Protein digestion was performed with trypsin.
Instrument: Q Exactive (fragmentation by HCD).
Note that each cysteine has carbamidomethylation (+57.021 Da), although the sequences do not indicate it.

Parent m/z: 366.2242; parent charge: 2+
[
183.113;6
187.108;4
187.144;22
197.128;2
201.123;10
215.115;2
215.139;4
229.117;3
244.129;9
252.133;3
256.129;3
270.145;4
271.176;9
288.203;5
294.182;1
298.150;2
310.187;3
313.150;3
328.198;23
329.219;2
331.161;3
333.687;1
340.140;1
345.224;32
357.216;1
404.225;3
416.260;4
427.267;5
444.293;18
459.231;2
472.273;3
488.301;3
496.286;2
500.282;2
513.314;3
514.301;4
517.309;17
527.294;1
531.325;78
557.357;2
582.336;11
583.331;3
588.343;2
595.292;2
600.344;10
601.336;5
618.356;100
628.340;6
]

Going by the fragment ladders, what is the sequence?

The precursor sits at m/z 366.2242 with charge 2+, so the neutral mass is 730.434 Da.

y ions read from the C-terminal end; the starting point is water plus a proton (19.018):
y2 288.203: +269.185 = possibly L/I + R
y3 345.224: +57.021 = G
y4 444.293: +99.069 = V
y5 531.325: +87.032 = S
y6 618.356: +87.031 = S
Remaining mass between the last y ion and MH+: 113.09 = L/I

Result: LSSVG<269.185>, incomplete where a mass is shown. L is written for L/I.

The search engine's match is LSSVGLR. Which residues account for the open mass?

LR weighs 269.185, for the gap of 269.185.
Whole peptide: calculated 730.434 Da, measured 730.434.

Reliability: 99%
Peak annotations:
m/z 183.113: b2-H2O+
m/z 187.108: internal SV
m/z 201.123: b2+
m/z 244.129: internal SVG
m/z 270.145: b3-H2O+
m/z 271.176: y2-NH3+
m/z 288.203: y2+
m/z 328.198: y3-NH3+
m/z 331.161: internal SSVG
m/z 345.224: y3+
m/z 357.216: prec-H2O++
m/z 427.267: y4-NH3+
m/z 444.293: y4+
m/z 513.314: y5-H2O+
m/z 514.301: y5-NH3+
m/z 531.325: y5+
m/z 600.344: y6-H2O+
m/z 601.336: y6-NH3+
m/z 618.356: y6+